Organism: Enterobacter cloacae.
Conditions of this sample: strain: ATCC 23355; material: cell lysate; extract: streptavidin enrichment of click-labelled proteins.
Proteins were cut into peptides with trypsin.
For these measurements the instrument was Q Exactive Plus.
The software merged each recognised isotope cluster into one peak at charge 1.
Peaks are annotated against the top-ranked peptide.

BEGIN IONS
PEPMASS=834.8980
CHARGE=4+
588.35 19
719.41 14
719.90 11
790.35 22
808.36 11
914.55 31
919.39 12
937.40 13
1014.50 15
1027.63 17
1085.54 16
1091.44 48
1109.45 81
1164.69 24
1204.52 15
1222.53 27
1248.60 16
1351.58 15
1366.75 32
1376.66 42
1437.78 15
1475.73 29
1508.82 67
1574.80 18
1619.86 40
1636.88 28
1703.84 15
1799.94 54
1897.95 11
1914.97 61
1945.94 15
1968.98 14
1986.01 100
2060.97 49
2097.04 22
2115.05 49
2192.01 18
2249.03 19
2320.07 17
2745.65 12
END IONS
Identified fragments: 588.35 [y5], 790.35 [b8-H2O], 808.36 [b8], 914.55 [y8], 919.39 [b9-H2O], 937.40 [b9], 1027.63 [y9], 1091.44 [b11-H2O], 1109.45 [b11], 1164.69 [y10], 1204.52 [b12-H2O], 1222.53 [b12], 1351.58 [b13], 1366.75 [y12], 1437.78 [y13], 1508.82 [y14], 1619.86 [y15-NH3], 1636.88 [y15], 1799.94 [y16], 1897.95 [y17-NH3], 1914.97 [y17], 1968.98 [y18-NH3], 1986.01 [y18], 2097.04 [y19-H2O], 2115.05 [y19]
ID: ELGEHNGAEGDLEADYQAASDHLNLVQTALR
Match confidence: firm
Calculated mass: 3335.5654 Da | Error: -0.8 ppm | Share of listed intensity explained: 73% | Neutral mass: 3335.563 Da